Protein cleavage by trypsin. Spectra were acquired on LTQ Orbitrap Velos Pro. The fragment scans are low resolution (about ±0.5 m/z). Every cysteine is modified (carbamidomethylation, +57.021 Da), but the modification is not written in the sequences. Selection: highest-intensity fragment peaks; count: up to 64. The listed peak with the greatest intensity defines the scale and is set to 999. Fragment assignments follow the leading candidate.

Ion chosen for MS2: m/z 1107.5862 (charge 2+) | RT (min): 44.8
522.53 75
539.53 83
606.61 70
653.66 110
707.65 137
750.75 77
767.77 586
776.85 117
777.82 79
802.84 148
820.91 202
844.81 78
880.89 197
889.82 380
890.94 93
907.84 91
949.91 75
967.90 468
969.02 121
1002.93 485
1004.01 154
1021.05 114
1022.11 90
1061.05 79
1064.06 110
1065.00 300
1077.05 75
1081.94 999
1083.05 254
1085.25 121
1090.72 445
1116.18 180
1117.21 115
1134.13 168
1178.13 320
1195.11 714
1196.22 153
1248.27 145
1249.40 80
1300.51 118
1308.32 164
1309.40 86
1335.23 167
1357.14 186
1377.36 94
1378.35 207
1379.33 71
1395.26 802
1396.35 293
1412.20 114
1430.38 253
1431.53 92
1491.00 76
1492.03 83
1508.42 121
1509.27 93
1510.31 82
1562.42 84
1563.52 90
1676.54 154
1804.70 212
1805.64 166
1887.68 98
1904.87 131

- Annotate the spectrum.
  539.53: y4
653.66: y5
767.77: y6
880.89: y7
967.90: y8
1081.94: y9
707.65: b6
820.91: b7
907.84: b8
1021.05: b9
1134.13: b10
522.53: y4-17
750.75: y6-17
949.91: y8-18
1491.00: y13-17
802.84: b7-18
889.82: b8-18
1002.93: b9-18
890.94: b8-18 isotope
969.02: y8 isotope
1004.01: b9-18 isotope
1022.11: b9 isotope
1083.05: y9 isotope
1492.03: y13-17 isotope

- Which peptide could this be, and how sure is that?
  TSYLELISLLNSINNQTYK (near certain, 99%)

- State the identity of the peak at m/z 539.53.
  m/z 539.53: y4, the last 4 residues (QTYK), charge 1+.

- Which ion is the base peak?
  m/z 1081.94 corresponds to y9, i.e. the last 9 residues (NSINNQTYK), charge 1+.